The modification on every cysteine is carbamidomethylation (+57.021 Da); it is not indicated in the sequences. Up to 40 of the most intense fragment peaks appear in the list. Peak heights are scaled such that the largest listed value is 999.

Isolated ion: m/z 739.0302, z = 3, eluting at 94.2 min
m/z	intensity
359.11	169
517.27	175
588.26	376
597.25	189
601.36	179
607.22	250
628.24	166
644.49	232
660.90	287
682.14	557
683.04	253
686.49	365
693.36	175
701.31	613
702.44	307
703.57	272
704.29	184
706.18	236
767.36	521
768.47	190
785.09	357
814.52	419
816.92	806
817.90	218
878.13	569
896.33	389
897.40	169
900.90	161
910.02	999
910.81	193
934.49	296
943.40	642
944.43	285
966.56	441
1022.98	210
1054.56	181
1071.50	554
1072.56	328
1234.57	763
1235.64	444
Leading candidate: VAILWHEM(ox)WHEGLEEASR(+6)
Match confidence: good
Modified residues: oxidation on M8 and a heavy SILAC label on R18
Chemical formula: C93[13C]6H145N27O29S
Calculated monoisotopic mass: 2214.0624 Da
Precursor mass error: +2.9 ppm
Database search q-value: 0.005
Residues the ladder does not order: H6-W9, G12-L13, E14-R18
Fragment matches:
- y9++, 517.27
- y5+, 597.25
- y14+++, 607.22
- y6-NH3+, 693.36
- y17+++, 706.18
- y7+, 767.36
- y7+ isotope, 768.47
- y13++, 816.92
- y8+, 896.33
- y8+ isotope, 897.40
- y14-H2O++, 900.90
- y14++, 910.02
- y15++, 966.56
- y16++, 1022.98

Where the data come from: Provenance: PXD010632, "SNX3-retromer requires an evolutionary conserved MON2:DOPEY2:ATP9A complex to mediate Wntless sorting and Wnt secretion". Taxon: Homo sapiens. Sample details: strain: RPE-1; material: cell lysate; extract: GFP nanotrap immunoprecipitation; silac channels: GFP (light), GFP-SNX3 (medium), GFP-SNX12 (heavy). For digestion, trypsin was used. Instrument: LTQ Orbitrap Velos; fragmentation: CID. MS2 resolution: low (0.5 m/z tolerance).